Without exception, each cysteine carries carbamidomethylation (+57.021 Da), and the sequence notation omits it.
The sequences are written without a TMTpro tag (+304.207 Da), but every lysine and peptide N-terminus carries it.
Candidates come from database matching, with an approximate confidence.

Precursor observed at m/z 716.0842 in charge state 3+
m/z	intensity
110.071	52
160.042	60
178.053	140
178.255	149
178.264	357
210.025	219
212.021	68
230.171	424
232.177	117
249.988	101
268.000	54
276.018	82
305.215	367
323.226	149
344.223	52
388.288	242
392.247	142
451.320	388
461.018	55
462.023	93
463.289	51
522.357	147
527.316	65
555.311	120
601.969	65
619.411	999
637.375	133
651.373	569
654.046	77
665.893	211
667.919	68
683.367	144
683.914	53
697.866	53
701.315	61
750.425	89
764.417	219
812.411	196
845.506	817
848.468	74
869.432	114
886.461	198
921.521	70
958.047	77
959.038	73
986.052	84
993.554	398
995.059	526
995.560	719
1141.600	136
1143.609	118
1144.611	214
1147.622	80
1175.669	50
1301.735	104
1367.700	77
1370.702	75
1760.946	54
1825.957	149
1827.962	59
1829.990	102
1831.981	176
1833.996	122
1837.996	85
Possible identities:
- SYQEGKPEPAK (0.99)
Chemical formula: C78[13C]21H159N17[15N]6O28
Theoretical neutral mass: 2145.2252 Da
Error: +2.6 ppm
Explained intensity: 40%
Bond coverage: 9 of 10
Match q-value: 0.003
Organism: Mus musculus
Neutral mass: 2145.231 Da
Termini: one end was not made by the enzyme
Interpreted peaks:
110.071	52	none
160.042	60	none
178.053	140	none
178.255	149	none
178.264	357	none
210.025	219	none
212.021	68	none
230.171	424	none
232.177	117	none
249.988	101	none
268.000	54	none
276.018	82	none
305.215	367	intact tag
323.226	149	none
344.223	52	none
388.288	242	none
392.247	142	b1
451.320	388	y1
461.018	55	none
462.023	93	none
463.289	51	none
522.357	147	y2
527.316	65	a2
555.311	120	b2
601.969	65	none
619.411	999	y3
637.375	133	none
651.373	569	b6++
654.046	77	none
665.893	211	none
667.919	68	y7++
683.367	144	b3
683.914	53	none
697.866	53	none
701.315	61	none
750.425	89	none
764.417	219	b8++
812.411	196	b4
845.506	817	y5
848.468	74	b10++
869.432	114	b5
886.461	198	none
921.521	70	none
958.047	77	none
959.038	73	none
986.052	84	none
993.554	398	none
995.059	526	none
995.560	719	none
1141.600	136	none
1143.609	118	none
1144.611	214	none
1147.622	80	none
1175.669	50	none
1301.735	104	b6
1367.700	77	none
1370.702	75	none
1760.946	54	none
1825.957	149	none
1827.962	59	none
1829.990	102	none
1831.981	176	none
1833.996	122	none
1837.996	85	none

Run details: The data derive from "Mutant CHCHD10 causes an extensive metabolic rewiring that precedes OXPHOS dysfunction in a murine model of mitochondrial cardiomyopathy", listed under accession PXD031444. The sample was prepared from Mus musculus. The sample: material: heart. The digest was prepared with trypsin. For these measurements the instrument was Orbitrap Fusion Lumos and fragmentation was done by HCD.